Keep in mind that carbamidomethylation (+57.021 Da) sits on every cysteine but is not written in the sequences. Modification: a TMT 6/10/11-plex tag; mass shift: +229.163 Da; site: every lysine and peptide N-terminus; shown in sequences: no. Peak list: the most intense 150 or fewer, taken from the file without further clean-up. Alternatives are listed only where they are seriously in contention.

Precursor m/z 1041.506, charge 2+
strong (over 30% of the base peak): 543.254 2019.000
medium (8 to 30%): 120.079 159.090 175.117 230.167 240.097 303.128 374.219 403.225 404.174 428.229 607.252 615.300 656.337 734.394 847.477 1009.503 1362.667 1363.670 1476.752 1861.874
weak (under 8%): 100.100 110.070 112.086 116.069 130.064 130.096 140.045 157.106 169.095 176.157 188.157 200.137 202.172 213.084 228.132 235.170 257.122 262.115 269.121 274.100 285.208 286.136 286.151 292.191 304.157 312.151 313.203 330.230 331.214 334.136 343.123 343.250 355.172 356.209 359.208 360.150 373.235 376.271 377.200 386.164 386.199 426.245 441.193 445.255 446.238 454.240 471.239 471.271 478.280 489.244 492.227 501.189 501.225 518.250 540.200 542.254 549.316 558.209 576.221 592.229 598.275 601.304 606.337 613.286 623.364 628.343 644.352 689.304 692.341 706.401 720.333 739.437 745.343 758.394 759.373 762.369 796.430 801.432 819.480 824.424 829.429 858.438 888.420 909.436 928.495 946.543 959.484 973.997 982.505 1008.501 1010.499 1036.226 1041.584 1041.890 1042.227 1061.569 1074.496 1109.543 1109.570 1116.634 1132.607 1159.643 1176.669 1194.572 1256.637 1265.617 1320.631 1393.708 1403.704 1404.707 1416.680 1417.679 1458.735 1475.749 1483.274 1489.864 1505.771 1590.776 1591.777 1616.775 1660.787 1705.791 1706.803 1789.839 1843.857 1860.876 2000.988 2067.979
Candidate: M(+15.99)DDLPAWVFFPDVER, confident
PTMs: oxidation on M1; Formula: C94[13C]4H141N20[15N]O27S; Monoisotopic mass: 2081.0131 Da; Share of listed intensity explained: 41%; Bond coverage: 14 of 14; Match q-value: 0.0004; Source protein: Uncharacterized protein (NEMVEDRAFT_v1g247335, A7STM9); Location: 113-127; Taxon: Nematostella vectensis; Observed mass: 2080.997 Da
Fragment annotation: immonium R-NH3 (112.086) | immonium F (120.079) | y1-H2O (157.106) | immonium W (159.090) | y1 (175.117) | cleaved tag (230.167) | y2-H2O (286.151) | y2 (304.157) | internal PDV (312.151) | internal PAW (355.172) | internal FPD (360.150) | b1 (377.200) | y3-NH3 (386.199) | y3 (403.225) | b2-CH4SO (428.229) | internal DDLP (441.193) | internal PAWV (454.240) | b2 (492.227) | y4-NH3 (501.225) | y4 (518.250) | b3-CH4SO (543.254) | y5-NH3 (598.275) | internal PAWVF (601.304) | b3 (607.252) | y5 (615.300) | b4-CH4SO (656.337) | a4 (692.341) | b4 (720.333) | y6-NH3 (745.343) | y6 (762.369) | b6-CH4SO (824.424) | b6 (888.420) | y7 (909.436) | y8 (1008.501) | parent-CH4SO 2+ (1009.503) | b7-CH4SO (1010.499) | b7 (1074.496) | b8-CH4SO (1109.570) | y9 (1194.572) | b9-CH4SO (1256.637) | y10 (1265.617) | b9 (1320.631) | y11 (1362.667) | b10-CH4SO (1403.704) | y12-NH3 (1458.735) | y12 (1475.749) | y13 (1590.776) | y14 (1705.791)

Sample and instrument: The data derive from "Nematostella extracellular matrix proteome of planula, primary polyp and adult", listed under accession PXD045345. Species: Nematostella vectensis. Experimental condition: material: decellularized mesoglea (extracellular matrix). Enzyme: trypsin. The mass spectrometer was Q Exactive.